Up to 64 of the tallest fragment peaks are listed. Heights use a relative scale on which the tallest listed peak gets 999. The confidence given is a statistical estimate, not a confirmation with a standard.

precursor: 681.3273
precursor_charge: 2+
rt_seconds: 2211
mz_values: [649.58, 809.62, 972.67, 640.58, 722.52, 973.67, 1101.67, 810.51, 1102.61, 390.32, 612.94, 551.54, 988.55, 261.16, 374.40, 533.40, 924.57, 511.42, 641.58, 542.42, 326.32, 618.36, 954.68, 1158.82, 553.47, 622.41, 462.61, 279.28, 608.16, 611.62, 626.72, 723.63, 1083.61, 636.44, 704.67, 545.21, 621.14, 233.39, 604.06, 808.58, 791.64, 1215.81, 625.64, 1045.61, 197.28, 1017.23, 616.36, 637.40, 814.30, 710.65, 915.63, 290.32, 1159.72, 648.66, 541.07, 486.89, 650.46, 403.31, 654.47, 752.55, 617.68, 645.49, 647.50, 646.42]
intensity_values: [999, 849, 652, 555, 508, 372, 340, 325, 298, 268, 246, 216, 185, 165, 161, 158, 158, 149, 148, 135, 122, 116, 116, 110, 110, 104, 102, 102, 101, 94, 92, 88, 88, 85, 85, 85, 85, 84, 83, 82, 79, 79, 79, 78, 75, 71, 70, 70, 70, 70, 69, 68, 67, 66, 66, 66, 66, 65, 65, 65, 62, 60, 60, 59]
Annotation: no ion series assigned
What it could be: no confident match
Precursor neutral mass: 1360.640 Da

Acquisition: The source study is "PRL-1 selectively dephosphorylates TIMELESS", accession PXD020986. Source species: Drosophila melanogaster. S2 cells transfected with kinases, tagged TIM/PER and PRL-1 or PRL-1 dsRNA; copper induction, MG132 and cycloheximide; immunoprecipitation, SDS-PAGE band excision, in-gel digestion; LTQ Orbitrap Elite phosphosite identification (Proteome Discoverer msf results). Sample conditions: strain: S2; material: cells, immunoprecipitated gel band. Digested with trypsin. Tandem mass spectra were obtained on LTQ Orbitrap Elite by means of CID fragmentation. The fragment scans are low resolution (about ±0.5 m/z).